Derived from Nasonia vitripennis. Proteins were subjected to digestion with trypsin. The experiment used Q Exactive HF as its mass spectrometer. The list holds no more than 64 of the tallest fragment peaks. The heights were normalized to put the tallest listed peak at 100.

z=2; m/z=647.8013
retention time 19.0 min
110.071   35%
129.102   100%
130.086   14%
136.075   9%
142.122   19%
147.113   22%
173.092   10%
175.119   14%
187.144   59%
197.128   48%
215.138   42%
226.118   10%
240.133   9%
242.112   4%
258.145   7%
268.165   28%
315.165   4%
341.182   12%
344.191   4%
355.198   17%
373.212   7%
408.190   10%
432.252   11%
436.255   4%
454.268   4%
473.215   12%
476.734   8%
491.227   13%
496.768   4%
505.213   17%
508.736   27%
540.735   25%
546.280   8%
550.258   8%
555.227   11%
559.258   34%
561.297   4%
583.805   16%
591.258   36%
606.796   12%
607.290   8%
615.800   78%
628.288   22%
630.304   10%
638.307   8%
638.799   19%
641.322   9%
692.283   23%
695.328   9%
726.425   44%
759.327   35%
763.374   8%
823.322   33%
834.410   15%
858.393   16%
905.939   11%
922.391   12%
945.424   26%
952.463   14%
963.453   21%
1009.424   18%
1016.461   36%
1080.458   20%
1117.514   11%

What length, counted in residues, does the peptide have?
Residue count: 12.

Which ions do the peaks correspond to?
* 147.113 = y1 +K
* 408.190 = y4 +GGM[Oxidation]
* 555.227 = y5 +M[Oxidation]
* 692.283 = y6 +H
* 823.322 = y7 +M
* 922.391 = y8 +V
* 1009.424 = y9 +S
* 505.213 = y9^2
* 1080.458 = y10 +A
* 540.735 = y10^2
* 591.258 = y11^2 +T
* 215.138 = b2 +IT
* 373.212 = b4 +AS
* 129.102 = y1-H2O
* 130.086 = y1-NH3
* 344.191 = y4-CH4SO
* 491.227 = y5-CH4SO
* 628.288 = y6-CH4SO
* 759.327 = y7-CH4SO
* 858.393 = y8-CH4SO
* 945.424 = y9-CH4SO
* 473.215 = y9-CH4SO^2
* 1016.461 = y10-CH4SO
* 508.736 = y10-CH4SO^2
* 1117.514 = y11-CH4SO
* 559.258 = y11-CH4SO^2
* 197.128 = b2-H2O
* 268.165 = b3-H2O
* 355.198 = b4-H2O
* 454.268 = b5-H2O
* 187.144 = a2
* 615.800 = p-CH4SO^2
* 638.799 = p-H2O^2
* 173.092 = internal-TA
* 240.133 = internal-ASV-H2O
* 258.145 = internal-ASV
* 110.071 = Imm-H

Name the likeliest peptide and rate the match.
ITASVMHM[Oxidation]GGM[Oxidation]K
Certainty: near certain

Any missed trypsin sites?
No, none.

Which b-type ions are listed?
b2 and b4.

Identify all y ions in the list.
y1, y4, y5, y6, y7, y8, y9, y10 and y11.

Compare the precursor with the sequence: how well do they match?
Expected m/z 647.8013; deviation +0.1 ppm.